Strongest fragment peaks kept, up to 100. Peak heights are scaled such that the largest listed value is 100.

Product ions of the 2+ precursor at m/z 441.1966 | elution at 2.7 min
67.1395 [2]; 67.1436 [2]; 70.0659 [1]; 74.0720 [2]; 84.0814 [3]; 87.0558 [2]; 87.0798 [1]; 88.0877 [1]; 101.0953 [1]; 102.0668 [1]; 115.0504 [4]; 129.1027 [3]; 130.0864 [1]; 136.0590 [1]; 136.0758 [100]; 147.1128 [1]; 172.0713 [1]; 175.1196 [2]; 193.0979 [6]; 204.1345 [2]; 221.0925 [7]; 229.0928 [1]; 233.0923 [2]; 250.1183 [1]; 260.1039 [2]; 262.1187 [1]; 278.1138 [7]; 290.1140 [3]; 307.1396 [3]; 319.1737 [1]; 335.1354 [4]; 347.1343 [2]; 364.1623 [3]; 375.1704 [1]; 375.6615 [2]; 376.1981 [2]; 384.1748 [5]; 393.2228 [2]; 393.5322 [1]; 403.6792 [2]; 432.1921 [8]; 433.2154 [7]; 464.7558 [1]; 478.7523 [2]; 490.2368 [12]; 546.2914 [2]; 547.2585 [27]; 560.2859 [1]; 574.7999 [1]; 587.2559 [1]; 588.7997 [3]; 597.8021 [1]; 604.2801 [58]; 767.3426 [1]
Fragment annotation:
175.1196 y1 +R
319.1737 y3 +GS
376.1981 y4 +G
433.2154 y5 +G
490.2368 y6 +G
547.2585 y7 +G
604.2801 y8 +G
767.3426 y9 +Y
384.1748 y9^2+
115.0504 b2 +GG
278.1138 b3 +Y
335.1354 b4 +G
587.2559 y8-NH3
375.1704 y9-H2O^2+
375.6615 y9-NH3^2+
403.6792 y10-H2O^2+
260.1039 b3-H2O
87.0558 a2
250.1183 a3
307.1396 a4
432.1921 precursor-H2O^2+
172.0713 int. GGG
193.0979 int. GY-CO
221.0925 int. GY
229.0928 int. GGGG
136.0758 Imm-Y
Candidates, best first:
* GGYGGGGGGSR (almost certain)
Modifications: none | Elemental formula: C34H52N14O14 | Monoisotopic mass: 880.3787 Da | Mass error: -0.1 ppm | Explained intensity: 85% | Bond coverage: 8 of 10 | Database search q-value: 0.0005 | From protein: Heterogeneous nuclear ribonucleoprotein A3 (HNRNPA3, P51991) | Protein positions: 247-257 | Organism: Homo sapiens | Observed mass: 880.379 Da | Order not fixed by the main ion series: G9-S10

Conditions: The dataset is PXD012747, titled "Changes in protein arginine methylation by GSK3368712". The sample originates from Homo sapiens. The protease used was trypsin. Fragmentation = HCD.